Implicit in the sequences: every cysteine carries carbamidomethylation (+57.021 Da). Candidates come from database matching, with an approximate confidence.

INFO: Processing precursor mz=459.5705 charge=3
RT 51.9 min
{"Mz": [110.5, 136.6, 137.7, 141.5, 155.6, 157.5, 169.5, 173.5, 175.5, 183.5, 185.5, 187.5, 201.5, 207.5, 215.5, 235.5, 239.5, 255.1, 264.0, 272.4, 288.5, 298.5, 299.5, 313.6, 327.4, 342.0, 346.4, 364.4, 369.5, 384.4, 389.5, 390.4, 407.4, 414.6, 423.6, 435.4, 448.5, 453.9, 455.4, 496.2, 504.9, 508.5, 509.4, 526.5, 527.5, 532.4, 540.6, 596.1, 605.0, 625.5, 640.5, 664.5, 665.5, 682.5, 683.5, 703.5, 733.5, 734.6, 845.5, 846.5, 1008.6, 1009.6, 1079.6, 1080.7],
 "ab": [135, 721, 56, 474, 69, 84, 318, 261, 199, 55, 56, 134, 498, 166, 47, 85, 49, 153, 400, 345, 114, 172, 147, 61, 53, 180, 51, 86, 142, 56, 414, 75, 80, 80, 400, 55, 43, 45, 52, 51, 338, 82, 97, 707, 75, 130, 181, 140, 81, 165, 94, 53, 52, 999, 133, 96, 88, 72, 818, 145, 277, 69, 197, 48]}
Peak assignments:
175.5,y1 +R
288.5,y2 +L
389.5,y3 +T
526.5,y4 +H
264.0,y4^2
625.5,y5 +V
313.6,y5^2
682.5,y6 +G
342.0,y6^2
845.5,y7 +Y
423.6,y7^2
1008.6,y8 +Y
504.9,y8^2
1079.6,y9 +A
540.6,y9^2
605.0,y10^2 +E
640.5,y11^2 +A
298.5,b3 +PAE
369.5,b4 +A
532.4,b5 +Y
508.5,y4-H2O
509.4,y4-NH3
664.5,y6-H2O
414.6,y7-H2O^2
596.1,y10-H2O^2
453.9,parent-H2O^3
136.6,immonium Y
390.4,y3 isotope
527.5,y4 isotope
683.5,y6 isotope
846.5,y7 isotope
1009.6,y8 isotope
1080.7,y9 isotope
Candidates: {"PAEAYYGVHTLR": "99%"}
Formula: C63H93N17O18
Precursor mass error: +0.9 ppm
Intensity explained: 66%
Bond coverage: 11 of 11
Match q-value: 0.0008
Measured neutral mass: 1375.690 Da
Termini: one end was not made by the enzyme
Residues whose order the peaks leave open: none

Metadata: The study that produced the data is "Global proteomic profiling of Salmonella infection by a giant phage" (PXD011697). The sample originates from Salmonella phage SPN3US. Sample conditions: material: cells; medium: M9CA medium with glucose. Protein cleavage by trypsin. The mass spectrometer was Orbitrap Fusion Lumos. Fragments were measured at unit resolution, so match them within 0.5 m/z.